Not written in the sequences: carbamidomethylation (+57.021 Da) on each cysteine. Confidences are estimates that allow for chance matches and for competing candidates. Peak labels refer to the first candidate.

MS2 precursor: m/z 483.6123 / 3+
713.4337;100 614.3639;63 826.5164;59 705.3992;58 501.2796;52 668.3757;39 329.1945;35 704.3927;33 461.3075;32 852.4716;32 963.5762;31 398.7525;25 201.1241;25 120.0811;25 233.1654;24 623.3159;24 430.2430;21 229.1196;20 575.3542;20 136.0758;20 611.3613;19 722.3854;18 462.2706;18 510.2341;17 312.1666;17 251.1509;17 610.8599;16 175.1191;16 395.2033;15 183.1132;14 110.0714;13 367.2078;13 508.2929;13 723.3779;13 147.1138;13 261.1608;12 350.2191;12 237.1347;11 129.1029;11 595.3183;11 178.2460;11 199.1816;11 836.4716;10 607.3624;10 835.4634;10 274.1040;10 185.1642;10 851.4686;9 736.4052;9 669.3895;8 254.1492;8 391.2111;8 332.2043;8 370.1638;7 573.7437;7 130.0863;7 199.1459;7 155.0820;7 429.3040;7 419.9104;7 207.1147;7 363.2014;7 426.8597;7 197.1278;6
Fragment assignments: immonium H at 110.0714 | int. PG at 155.0820 | y1 at 175.1191 | a2 at 201.1241 | b2 at 229.1196 | int. VH at 237.1347 | int. HL at 251.1509 | int. N(deam)GT at 274.1040 | y3 at 329.1945 | int. VHL at 350.2191 | b4-NH3 at 370.1638 | int. GTVH at 395.2033 | y4 at 430.2430 | y5 at 501.2796 | a6 at 595.3183 | y12^2+ at 610.8599 | y12^2+ M+1 at 611.3613 | y6 at 614.3639 | b6 at 623.3159 | y13^2+ at 668.3757 | y7 at 713.4337 | b7 at 736.4052 | y8 at 826.5164 | b8 at 835.4634 | b8 M+1 at 836.4716 | y9 at 963.5762
Best candidate: LN(deam)GTVHLVIATPGR (secure)
Modifications: deamidation on N2
Formula: C64H109N19O19
Theoretical neutral mass: 1447.8147 Da
Bonds covered: 10 of 13
Stretches of unproven order: G3-V5, P12-G13

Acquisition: The biological material was derived from Caenorhabditis elegans. Experimental condition: material: whole body; genotype: wild type; treatment: Escherichia coli OP50 (control); time: 12 h post L4 (young adult); medium: peptone-free medium plates. Proteins were proteolysed with trypsin. The spectra come from Orbitrap Fusion Lumos, and fragmentation was by HCD.